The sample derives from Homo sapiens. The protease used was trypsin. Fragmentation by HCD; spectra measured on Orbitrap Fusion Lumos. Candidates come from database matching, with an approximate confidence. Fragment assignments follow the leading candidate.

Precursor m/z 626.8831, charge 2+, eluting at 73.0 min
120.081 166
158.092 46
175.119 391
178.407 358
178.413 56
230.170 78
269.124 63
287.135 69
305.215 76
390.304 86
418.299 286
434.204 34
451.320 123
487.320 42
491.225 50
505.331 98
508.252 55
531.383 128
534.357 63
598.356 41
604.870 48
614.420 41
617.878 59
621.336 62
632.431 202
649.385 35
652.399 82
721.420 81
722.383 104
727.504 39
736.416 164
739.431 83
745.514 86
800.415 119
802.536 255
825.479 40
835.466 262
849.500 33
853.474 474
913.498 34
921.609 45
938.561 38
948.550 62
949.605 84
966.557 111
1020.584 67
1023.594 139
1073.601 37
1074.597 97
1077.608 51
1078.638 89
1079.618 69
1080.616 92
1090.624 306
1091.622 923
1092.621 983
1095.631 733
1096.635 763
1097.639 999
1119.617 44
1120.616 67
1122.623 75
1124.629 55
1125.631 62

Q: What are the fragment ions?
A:
y1 175.119
y4 508.252
y5 621.336
y6 722.383
y7 835.466
b1 418.299
b2 531.383
b3 632.431
b4 745.514
b5 802.536
b6 949.605
b7 1078.638
y1-NH3 158.092
y2-NH3 287.135
y3-NH3 434.204
y4-NH3 491.225
b3-H2O 614.420
b4-H2O 727.504
a1 390.304
a6 921.609
precursor-H2O++ 617.878
immonium F 120.081
intact tag 305.215

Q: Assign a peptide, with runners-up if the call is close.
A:
  [+304.2071]-LLTLGFER (0.99)

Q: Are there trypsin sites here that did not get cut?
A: It has none.

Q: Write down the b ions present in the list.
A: b1, b2, b3, b4, b5, b6 and b7.

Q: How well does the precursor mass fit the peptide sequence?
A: The calculated m/z is 626.8829, so the error is +0.4 ppm.

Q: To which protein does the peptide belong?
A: Copper homeostasis protein cutC homolog (CUTC, Q9NTM9), residues 161 to 168.